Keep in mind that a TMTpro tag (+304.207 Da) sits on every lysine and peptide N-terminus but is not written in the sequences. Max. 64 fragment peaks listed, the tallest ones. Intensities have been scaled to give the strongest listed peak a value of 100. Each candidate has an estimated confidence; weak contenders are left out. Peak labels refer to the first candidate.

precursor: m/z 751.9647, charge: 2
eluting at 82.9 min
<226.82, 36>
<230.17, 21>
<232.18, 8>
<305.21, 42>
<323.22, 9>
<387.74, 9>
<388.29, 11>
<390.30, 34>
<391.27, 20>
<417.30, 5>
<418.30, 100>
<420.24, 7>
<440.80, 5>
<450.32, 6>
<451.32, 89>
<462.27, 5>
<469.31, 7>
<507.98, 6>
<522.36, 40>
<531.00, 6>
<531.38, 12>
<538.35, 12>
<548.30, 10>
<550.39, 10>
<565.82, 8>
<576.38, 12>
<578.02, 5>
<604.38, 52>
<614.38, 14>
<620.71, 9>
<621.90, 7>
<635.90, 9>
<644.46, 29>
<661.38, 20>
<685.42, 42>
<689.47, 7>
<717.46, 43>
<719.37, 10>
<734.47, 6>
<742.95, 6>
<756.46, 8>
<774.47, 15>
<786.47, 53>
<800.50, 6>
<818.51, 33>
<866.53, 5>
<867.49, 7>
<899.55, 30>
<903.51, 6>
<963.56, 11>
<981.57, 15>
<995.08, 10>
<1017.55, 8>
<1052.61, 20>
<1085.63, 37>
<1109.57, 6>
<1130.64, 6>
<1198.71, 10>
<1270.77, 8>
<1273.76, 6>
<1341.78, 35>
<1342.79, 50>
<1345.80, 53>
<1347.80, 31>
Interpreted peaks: 451.32 (y1 +K), 522.36 (y2 +A), 685.42 (y3 +Y), 786.47 (y4 +T), 899.55 (y5 +L), 1085.63 (y6 +W), 418.30 (b1 +L), 604.38 (b2 +W), 717.46 (b3 +L), 818.51 (b4 +T), 981.57 (b5 +Y), 1052.61 (b6 +A), 800.50 (b4-H2O), 963.56 (b5-H2O), 390.30 (a1), 576.38 (a2), 689.47 (a3), 742.95 (prec-H2O++), 305.21 (cleaved tag)
Top candidate: LWLTYAK
P(correct): 0.99
Elemental formula: C61[13C]14H117N11[15N]4O16
Calculated monoisotopic mass: 1501.9154 Da
Share of listed intensity explained: 53%
Cleavages seen: 6 of 6
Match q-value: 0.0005
Source protein: DNA 3'-5' helicase (pcrA, Q6MI36)
Protein positions: 617-623
Species: Bdellovibrio bacteriovorus
Neutral mass: 1501.915 Da
Residues the ladder does not order: none

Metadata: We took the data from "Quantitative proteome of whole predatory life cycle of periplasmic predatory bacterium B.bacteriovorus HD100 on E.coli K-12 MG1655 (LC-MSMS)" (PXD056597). Species: Bdellovibrio bacteriovorus HD100. The sample: strain: HD100 and K-12 MG1655; material: cell pellet; genotype: wild type; medium: Ca/HEPES buffer. Protein digestion was performed with trypsin. Tandem mass spectra were obtained on Orbitrap Fusion Lumos.